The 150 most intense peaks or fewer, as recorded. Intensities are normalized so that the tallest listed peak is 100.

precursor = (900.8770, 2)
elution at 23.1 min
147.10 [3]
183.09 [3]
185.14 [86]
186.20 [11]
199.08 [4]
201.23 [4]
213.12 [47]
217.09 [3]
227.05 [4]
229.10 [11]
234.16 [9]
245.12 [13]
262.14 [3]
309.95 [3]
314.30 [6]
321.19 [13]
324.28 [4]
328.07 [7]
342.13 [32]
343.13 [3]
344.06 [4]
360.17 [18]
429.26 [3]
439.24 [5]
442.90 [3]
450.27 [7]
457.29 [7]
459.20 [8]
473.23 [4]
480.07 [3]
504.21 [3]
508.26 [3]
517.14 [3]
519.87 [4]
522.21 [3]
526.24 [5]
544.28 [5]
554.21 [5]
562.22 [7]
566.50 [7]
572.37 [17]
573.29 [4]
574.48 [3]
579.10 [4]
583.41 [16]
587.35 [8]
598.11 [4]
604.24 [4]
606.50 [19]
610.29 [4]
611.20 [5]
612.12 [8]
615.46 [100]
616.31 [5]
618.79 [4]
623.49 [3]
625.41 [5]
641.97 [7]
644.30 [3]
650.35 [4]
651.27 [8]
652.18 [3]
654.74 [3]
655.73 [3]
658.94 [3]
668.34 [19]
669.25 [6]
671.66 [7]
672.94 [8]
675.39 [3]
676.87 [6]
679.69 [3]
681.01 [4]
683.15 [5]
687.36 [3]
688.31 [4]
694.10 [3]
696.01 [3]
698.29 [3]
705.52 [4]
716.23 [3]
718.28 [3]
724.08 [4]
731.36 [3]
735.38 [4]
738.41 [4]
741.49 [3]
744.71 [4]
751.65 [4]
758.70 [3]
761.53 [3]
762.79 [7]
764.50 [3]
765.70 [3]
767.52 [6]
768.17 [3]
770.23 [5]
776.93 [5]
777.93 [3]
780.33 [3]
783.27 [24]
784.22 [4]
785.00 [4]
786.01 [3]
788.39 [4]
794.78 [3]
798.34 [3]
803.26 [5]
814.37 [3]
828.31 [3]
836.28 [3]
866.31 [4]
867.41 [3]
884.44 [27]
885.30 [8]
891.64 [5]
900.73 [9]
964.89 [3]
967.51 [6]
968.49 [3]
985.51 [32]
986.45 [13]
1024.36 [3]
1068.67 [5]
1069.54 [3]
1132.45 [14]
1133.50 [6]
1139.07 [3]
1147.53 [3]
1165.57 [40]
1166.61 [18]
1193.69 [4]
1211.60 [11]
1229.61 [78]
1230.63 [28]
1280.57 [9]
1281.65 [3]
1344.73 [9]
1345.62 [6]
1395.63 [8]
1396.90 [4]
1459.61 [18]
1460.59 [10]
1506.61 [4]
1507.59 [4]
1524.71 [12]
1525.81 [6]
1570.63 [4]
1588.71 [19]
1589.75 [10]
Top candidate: LVEDDPM(ox)TTDW(diox)ESSK
Probability: 90%
Mods: oxidation on M7 and dioxidation on W11; Molecular formula: C74H113N17O33S; Calculated mass: 1799.7407 Da; Precursor error: -0.7 ppm; Share of listed intensity explained: 55%; Backbone bonds with an ion: 13 of 14; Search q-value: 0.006; Protein's organism: Ruminiclostridium cellulolyticum
Labelled peaks:
m/z 147.10: y1
m/z 185.14: a2
m/z 213.12: b2
m/z 234.16: y2
m/z 314.30: a3
m/z 321.19: y3
m/z 324.28: b3-H2O
m/z 342.13: b3
m/z 429.26: a4
m/z 439.24: b4-H2O
m/z 450.27: y4
m/z 457.29: b4
m/z 544.28: a5
m/z 554.21: b5-H2O
m/z 572.37: b5
m/z 573.29: b5 M+1
m/z 606.50: y10-H2O^2
m/z 615.46: y10^2
m/z 650.35: y5-H2O
m/z 668.34: y5
m/z 783.27: y6
m/z 784.22: y6 M+1
m/z 798.34: b7-H2O
m/z 884.44: y7
m/z 885.30: y7 M+1
m/z 967.51: y8-H2O
m/z 985.51: y8
m/z 986.45: y8 M+1
m/z 1132.45: y9
m/z 1211.60: y10-H2O
m/z 1229.61: y10
m/z 1230.63: y10 M+1
m/z 1344.73: y11
m/z 1345.62: y11 M+1
m/z 1459.61: y12
m/z 1460.59: y12 M+1
m/z 1570.63: y13-H2O
m/z 1588.71: y13
m/z 1589.75: y13 M+1

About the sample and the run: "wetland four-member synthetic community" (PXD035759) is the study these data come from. Proteins were subjected to digestion with trypsin. Spectra from LTQ Orbitrap Elite, fragmentation method HCD. Fragment masses are of low resolution, good to about 0.5 m/z.